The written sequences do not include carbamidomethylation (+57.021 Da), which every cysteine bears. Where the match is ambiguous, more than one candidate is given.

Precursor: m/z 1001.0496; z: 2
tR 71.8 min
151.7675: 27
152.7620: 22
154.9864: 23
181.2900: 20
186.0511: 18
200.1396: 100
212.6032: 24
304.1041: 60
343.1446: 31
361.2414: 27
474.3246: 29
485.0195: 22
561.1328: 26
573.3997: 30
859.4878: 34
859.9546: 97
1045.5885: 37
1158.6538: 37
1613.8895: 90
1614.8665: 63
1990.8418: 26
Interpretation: GMAKPNMIISVNGDVITIK
Est. probability: 90%
Next best: none
Mods: none | Elemental formula: C87H153N23O26S2 | Calculated monoisotopic mass: 2000.0799 Da | Explained intensity: 37% | Bond coverage: 7 of 18 | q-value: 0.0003 | Protein match: Fatty acid-binding protein, adipocyte (FABP4, P15090) | Residues: 35-53 | Residues whose order the peaks leave open: G1-K4, P5-I8, S10-V11, N12-D14, T17-K19
Labelled peaks: 343.1446 = int. PNM, 361.2414 = y3, 474.3246 = y4, 573.3997 = y5, 859.4878 = y8, 1045.5885 = y10, 1158.6538 = y11, 1613.8895 = y15

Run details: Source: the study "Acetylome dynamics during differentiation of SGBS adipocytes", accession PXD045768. The biological material was derived from Homo sapiens. Sample details: strain: SGBS; material: differentiating adipocytes (cells); treatment: adipogenic differentiation; extract: acetyl-lysine immunoaffinity enriched peptides. Proteolytic enzyme: trypsin. Run on Q Exactive HF.